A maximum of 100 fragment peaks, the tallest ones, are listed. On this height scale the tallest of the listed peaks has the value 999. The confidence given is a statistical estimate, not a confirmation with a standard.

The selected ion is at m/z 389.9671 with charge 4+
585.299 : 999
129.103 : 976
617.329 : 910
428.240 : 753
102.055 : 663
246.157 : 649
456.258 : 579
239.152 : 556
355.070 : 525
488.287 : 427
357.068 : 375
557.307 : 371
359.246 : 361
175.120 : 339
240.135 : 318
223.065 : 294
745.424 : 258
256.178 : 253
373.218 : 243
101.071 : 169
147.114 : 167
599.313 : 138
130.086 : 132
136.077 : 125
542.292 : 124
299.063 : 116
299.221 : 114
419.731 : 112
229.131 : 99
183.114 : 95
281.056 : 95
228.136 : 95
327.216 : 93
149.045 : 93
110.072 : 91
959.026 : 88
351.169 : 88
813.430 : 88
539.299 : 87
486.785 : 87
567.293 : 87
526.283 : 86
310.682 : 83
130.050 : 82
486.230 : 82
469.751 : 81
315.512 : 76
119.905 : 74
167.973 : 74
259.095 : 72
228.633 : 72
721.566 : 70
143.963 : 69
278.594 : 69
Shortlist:
#1 VRAEEVQKEELAR	99%
Modifications: none
Molecular formula: C65H113N21O23
Calculated monoisotopic mass: 1555.8318 Da
Precursor mass error: +4.8 ppm
Share of listed intensity explained: 66%
Neutral mass: 1555.839 Da
Annotation: imm(Q) at 101.07, imm(E) at 102.06, y1 at 175.12, internal-VQ at 228.14, b4++ at 228.63, y2-NH3 at 229.13, b2-NH3 at 239.15, y2 at 246.16, b2 at 256.18, internal-EE at 259.10, a3 at 299.22, b3 at 327.22, y3 at 359.25, y6++ at 373.22, y7-H2O++ at 428.24, b4 at 456.26, internal-RAEE at 486.23, y8++ at 486.79, y4 at 488.29, b9-H2O++ at 526.28, y9-H2O++ at 542.29, a5 at 557.31, b5-H2O at 567.29, b5 at 585.30, y5-H2O at 599.31, y5 at 617.33, y6 at 745.42

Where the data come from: Source organism: Saccharomyces cerevisiae. Experimental condition: material: mitochondria; genotype: wild type; method: Orbitrap Exploris 480, DDA positive mode. Protease used: trypsin. Which fragmentation method? HCD.